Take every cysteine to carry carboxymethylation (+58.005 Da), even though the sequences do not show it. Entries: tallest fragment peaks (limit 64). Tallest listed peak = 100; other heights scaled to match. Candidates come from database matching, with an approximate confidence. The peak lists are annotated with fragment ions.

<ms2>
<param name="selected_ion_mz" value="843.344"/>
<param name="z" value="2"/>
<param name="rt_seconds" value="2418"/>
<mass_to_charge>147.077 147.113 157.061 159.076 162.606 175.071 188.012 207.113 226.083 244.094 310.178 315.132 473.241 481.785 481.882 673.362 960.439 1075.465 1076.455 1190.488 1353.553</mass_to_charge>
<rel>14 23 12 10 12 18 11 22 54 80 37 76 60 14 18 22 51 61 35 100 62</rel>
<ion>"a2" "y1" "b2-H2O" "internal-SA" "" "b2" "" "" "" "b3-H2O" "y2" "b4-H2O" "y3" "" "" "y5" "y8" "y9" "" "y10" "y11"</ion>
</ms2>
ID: SSSAYDDGDDSIYYK
Posterior probability: 99%
Mods: none; Monoisotopic mass: 1684.6740 Da; Share of listed intensity explained: 79%; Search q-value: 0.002; Source protein: Uncharacterized protein (MEDL_48358, A0A8S3TQ41); Organism: Mytilus edulis; Neutral mass: 1684.673 Da; Peptide ends: one end was not made by the enzyme

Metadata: The sample derives from Mytilus edulis. The study examines a histidine-rich mussel foot protein (mefp-12) and its role in zinc-dependent assembly and curing of mussel adhesive plaques. Gel bands of mussel glue proteins were analysed by proteomics to identify proteins. The digest was prepared with trypsin. Instrument: Orbitrap Fusion.